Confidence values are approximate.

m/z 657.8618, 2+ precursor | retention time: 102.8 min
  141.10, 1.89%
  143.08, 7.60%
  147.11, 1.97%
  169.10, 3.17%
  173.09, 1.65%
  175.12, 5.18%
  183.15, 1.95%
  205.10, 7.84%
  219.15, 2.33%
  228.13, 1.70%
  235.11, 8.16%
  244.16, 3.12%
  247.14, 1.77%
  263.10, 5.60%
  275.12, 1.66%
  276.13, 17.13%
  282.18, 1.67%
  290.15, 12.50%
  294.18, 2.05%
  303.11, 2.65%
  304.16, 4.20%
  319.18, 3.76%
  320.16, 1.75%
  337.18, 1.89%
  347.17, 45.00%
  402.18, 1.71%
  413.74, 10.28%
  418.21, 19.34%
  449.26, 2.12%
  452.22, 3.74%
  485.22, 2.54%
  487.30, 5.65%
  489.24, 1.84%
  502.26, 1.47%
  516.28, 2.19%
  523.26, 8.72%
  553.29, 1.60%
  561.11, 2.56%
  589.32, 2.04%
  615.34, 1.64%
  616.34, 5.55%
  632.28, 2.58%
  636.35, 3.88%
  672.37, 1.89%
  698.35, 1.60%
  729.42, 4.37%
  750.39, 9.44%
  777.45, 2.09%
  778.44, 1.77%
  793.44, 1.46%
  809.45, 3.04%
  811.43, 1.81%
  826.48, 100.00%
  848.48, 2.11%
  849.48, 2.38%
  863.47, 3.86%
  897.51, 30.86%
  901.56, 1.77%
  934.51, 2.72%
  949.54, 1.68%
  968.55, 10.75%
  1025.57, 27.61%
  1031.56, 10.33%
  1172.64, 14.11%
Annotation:
- internal AP-28, 141.10
- b1, 143.08
- internal AP, 169.10
- y1, 175.12
- internal FG, 205.10
- internal FGA, 276.13
- internal APL, 282.18
- b2, 290.15
- a3, 319.18
- b3, 347.17
- y7(2+), 413.74
- b4, 418.21
- y8(2+), 449.26
- y4, 487.30
- b5, 489.24
- internal PLENV, 553.29
- y5, 616.34
- y6, 729.42
- y7-17, 809.45
- y7, 826.48
- y8, 897.51
- y9, 968.55
- y10, 1025.57
- y11, 1172.64
Candidate sequences: {"(carb)-VFGAAPLENVVR": 0.99}
Modified residues: carbamylation on the N-terminus
Mass error: -0.1 ppm
Explained intensity: 74%
Bonds covered: 9 of 11
From protein: Nuclear respiratory factor 1 (NRF1, Q16656)
Measured neutral mass: 1313.709 Da
Order taken from the database: N9-V11

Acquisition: Organism of origin: Homo sapiens. Sample details: strain: NB4; material: cells; medium: RPMI-1640; method: label-free nanoLC-MS/MS, Q Exactive, Top10 HCD. Protein digestion was performed with trypsin. Precursor fragmentation: HCD.